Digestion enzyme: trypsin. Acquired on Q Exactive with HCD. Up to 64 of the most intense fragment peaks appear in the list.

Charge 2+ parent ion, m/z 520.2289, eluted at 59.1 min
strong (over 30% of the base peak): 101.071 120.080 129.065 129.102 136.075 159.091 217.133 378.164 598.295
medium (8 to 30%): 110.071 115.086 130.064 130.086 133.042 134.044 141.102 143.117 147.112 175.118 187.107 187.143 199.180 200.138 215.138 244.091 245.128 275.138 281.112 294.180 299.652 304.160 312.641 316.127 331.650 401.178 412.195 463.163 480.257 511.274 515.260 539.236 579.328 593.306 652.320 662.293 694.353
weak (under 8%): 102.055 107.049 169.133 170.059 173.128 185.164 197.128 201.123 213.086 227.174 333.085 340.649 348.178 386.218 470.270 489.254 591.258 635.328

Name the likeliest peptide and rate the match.
AKWEM[+15.9949]PFD
Chance of being right: 99%

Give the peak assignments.
120.08 imm(F)
598.30 b5-CH4SO
159.09 imm(W)
378.16 y3
662.29 b5
281.11 y2
200.14 b2
463.16 int(WEM[+15.9949])
331.65 b5^2
134.04 y1
515.26 b4
591.26 int(KWEM[+15.9949])
386.22 b3
102.06 imm(E)

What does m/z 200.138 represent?
The peak at m/z 200.138 is b2: the first 2 residues (AK), charge 1+.

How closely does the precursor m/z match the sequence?
Compared with the calculated m/z (520.2313), the error amounts to -4.6 ppm.

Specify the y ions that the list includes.
y1, y2 and y3.

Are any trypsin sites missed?
1, C-terminal to K2.